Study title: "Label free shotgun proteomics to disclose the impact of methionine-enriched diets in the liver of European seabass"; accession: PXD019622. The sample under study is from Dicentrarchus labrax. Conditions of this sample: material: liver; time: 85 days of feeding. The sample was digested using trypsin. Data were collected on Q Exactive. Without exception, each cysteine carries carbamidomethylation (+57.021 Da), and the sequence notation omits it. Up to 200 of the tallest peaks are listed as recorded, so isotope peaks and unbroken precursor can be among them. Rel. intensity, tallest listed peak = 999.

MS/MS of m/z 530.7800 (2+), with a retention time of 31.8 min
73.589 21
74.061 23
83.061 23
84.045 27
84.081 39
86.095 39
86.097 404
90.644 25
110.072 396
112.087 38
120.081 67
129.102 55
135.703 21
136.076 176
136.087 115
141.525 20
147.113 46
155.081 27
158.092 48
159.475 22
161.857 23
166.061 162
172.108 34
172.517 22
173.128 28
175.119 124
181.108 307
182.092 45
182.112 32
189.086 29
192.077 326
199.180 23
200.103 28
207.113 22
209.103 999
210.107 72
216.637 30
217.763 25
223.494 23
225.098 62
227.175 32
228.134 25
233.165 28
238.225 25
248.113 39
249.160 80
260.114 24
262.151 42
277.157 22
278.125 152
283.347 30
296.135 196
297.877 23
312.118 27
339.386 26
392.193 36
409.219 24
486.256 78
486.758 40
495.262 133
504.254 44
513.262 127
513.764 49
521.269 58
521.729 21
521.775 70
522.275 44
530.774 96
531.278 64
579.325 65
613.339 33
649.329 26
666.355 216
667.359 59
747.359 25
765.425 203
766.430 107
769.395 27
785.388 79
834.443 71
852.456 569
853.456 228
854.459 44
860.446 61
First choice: AHSVSGLSFR
Match confidence: very strong
Modifications: none
Chemical formula: C46H73N15O14
Monoisotopic mass: 1059.5461 Da
Precursor mass error: -0.7 ppm
Matched intensity: 65%
Bonds covered: 7 of 9
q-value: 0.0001
Taxon: Dicentrarchus labrax
Precursor neutral mass: 1059.545 Da
Residues whose order the peaks leave open: G6-L7, S8-F9
What each peak is: 175.119 = y(1); 409.219 = y(3); 579.325 = y(5); 666.355 = y(6); 765.425 = y(7); 852.456 = y(8); 495.262 = y(9)^2; 209.103 = b(2); 296.135 = b(3); 158.092 = y(1)-NH3; 392.193 = y(3)-NH3; 649.329 = y(6)-NH3; 834.443 = y(8)-H2O; 486.256 = y(9)-H2O^2; 278.125 = b(3)-H2O; 181.108 = a(2); 521.775 = precursor-H2O^2; 225.098 = HS internal; 86.097 = imm. L/I; 110.072 = imm. H; 112.087 = imm. R-NH3; 120.081 = imm. F; 182.112 = a(2) iso1; 210.107 = b(2) iso1; 486.758 = y(9)-H2O^2 iso1; 522.275 = precursor-H2O^2 iso1; 667.359 = y(6) iso1; 766.430 = y(7) iso1; 853.456 = y(8) iso1; 854.459 = y(8) iso2